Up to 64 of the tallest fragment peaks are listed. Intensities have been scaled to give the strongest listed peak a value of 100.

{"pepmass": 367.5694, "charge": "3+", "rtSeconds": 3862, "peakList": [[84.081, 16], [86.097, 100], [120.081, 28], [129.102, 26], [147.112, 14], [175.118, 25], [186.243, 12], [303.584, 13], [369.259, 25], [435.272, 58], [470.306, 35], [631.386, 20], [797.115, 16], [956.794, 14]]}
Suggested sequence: RVLTPVIFR
Reliability: firm, 98%
Mods: none | Explained intensity: 73% | Bond coverage: 4 of 8 | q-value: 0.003 | Protein's organism: Bos taurus
Fragment ions: 175.118 is y1 | 435.272 is y3 | 631.386 is y5 | 369.259 is b3 | 470.306 is b4 | 120.081 is b2-NH3^2 | 86.097 is imm L/I

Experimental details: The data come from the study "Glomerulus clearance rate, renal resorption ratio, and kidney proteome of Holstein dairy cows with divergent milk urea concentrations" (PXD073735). Derived from Bos taurus. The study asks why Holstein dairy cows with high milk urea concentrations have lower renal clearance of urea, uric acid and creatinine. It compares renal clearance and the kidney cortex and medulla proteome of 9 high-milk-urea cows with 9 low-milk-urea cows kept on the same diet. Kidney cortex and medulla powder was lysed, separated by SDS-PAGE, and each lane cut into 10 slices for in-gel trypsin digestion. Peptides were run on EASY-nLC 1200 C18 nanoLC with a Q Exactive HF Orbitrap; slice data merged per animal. The sample: strain: German Holstein; material: kidney cortex and medulla; medium: total mixed ration, 15% crude protein. Digestion protease: trypsin. Instrument | Q Exactive HF.